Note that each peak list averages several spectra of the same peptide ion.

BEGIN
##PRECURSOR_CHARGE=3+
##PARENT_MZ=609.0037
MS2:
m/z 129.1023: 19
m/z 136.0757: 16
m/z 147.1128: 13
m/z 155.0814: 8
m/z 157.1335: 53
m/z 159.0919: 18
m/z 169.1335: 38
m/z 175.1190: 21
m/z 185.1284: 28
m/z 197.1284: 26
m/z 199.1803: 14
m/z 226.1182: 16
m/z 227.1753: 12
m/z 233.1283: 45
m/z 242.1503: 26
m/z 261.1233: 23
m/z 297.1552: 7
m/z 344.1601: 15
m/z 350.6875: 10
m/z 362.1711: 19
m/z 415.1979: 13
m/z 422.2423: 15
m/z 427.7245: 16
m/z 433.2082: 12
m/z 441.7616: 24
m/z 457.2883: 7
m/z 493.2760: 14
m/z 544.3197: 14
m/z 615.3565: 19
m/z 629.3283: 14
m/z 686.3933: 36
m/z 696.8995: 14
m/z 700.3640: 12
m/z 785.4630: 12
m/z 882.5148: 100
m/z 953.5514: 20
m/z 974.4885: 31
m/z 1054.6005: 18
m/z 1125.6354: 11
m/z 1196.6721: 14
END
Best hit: PYTAPVAATAPVAASGPKR
Confidence in the match: confident, 99%
From protein: PTS system fructose-specific EIIB'BC component (fruA, P20966); Residues: 87-105; Order not fixed by the main ion series: P1-Y2, P5-V6, G16-K18
Fragment ions:
m/z 136.0757: Imm-Y
m/z 155.0814: int(GP)
m/z 169.1335: int(PV-CO)
m/z 175.1190: y1
m/z 197.1284: int(PV)
m/z 233.1283: a2
m/z 242.1503: int(VAA)
m/z 261.1233: b2
m/z 344.1601: b3-H2O
m/z 362.1711: b3
m/z 415.1979: b4-H2O
m/z 433.2082: b4
m/z 441.7616: y9++
m/z 457.2883: y4
m/z 544.3197: y5
m/z 615.3565: y6
m/z 629.3283: b6
m/z 686.3933: y7
m/z 696.8995: y15++
m/z 700.3640: b7
m/z 785.4630: y8
m/z 882.5148: y9
m/z 953.5514: y10
m/z 1054.6005: y11
m/z 1125.6354: y12
m/z 1196.6721: y13

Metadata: The sample material stems from Escherichia coli. Which fragmentation method? HCD.